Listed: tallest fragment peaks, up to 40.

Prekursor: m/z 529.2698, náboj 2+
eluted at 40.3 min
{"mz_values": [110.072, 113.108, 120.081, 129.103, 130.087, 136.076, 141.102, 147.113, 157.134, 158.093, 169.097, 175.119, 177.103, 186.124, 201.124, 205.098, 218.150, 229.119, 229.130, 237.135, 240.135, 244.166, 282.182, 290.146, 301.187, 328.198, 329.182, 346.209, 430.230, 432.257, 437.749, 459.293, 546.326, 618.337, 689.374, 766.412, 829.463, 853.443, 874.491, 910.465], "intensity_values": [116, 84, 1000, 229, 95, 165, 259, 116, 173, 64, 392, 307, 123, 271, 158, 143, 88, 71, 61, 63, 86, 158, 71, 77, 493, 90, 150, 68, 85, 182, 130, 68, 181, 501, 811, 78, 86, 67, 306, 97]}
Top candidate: FGSGYSLQAK (confidence 99%)
PTMs: none
Calculated mass: 1056.5240 Da
Error: +1.0 ppm
Share of listed intensity explained: 38%
Backbone bonds with an ion: 8 of 9
Protein's organism: Mus musculus
Observed mass: 1056.525 Da
Ion assignments:
ion	m/z
Imm-F	120.081
y1-H2O	129.103
y1-NH3	130.087
Imm-Y	136.076
y1	147.113
a2	177.103
y2-NH3	201.124
b2	205.098
y2	218.150
y3-H2O	328.198
y3-NH3	329.182
y3	346.209
y4	459.293
y5	546.326
y7	766.412
y8	853.443
y9	910.465

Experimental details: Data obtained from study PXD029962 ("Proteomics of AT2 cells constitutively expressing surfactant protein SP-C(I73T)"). The sample is from Mus musculus. Proteins were subjected to digestion with trypsin. The measurements used Q Exactive HF as the mass spectrometer and HCD for fragmentation.